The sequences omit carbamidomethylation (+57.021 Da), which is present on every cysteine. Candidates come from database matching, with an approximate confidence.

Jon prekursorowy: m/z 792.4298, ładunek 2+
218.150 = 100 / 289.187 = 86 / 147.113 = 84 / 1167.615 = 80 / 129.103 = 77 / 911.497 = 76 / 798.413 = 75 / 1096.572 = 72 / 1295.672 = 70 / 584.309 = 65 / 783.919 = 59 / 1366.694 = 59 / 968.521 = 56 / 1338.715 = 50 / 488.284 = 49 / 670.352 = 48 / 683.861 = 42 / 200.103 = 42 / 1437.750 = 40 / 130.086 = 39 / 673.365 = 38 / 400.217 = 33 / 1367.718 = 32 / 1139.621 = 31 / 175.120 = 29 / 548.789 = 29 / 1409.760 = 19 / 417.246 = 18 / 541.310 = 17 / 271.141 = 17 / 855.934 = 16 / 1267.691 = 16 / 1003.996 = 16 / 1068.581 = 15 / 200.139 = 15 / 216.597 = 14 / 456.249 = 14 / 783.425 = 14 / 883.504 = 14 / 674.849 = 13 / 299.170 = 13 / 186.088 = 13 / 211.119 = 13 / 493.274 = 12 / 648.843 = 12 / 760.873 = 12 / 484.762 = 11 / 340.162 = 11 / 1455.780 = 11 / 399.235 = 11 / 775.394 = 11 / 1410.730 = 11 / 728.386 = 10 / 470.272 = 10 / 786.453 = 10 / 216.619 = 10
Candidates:
1. ARELAEQLGQAQAAK - 0.99
Chemical formula: C66H114N22O23
Precursor mass error: +1.5 ppm
Explained intensity: 89%
Residues whose order the peaks leave open: A1-L4
Fragment annotation: y1-H2O+ (129.103), y1-NH3+ (130.086), y1+ (147.113), int. GQ (186.088), int. QA (200.103), y2-H2O+ (200.139), b2-NH3+ (211.119), y2+ (218.150), int. AQA (271.141), y3+ (289.187), int. QLG (299.170), b3-NH3+ (340.162), y4-H2O+ (399.235), y4-NH3+ (400.217), y4+ (417.246), b8++ (456.249), b4+ (470.272), b9++ (484.762), y5+ (488.284), b5+ (541.310), b10++ (548.789), b11++ (584.309), b6+ (670.352), y7+ (673.365), b13-H2O++ (674.849), b13++ (683.861), p-H2O++ (783.425), p-NH3++ (783.919), y8+ (786.453), b7+ (798.413), a8+ (883.504), b8+ (911.497), b9+ (968.521), a10+ (1068.581), b10+ (1096.572), a11+ (1139.621), b11+ (1167.615), b12+ (1295.672), y13-H2O+ (1338.715), b13+ (1366.694), a14+ (1409.760), b14+ (1437.750)

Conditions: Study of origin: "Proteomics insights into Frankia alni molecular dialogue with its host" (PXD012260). The sample was prepared from Frankia alni ACN14a. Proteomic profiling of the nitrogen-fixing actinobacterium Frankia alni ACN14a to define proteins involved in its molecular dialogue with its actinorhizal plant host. Sample details: strain: ACN14a. Protease used: trypsin. Spectrometer: Q Exactive.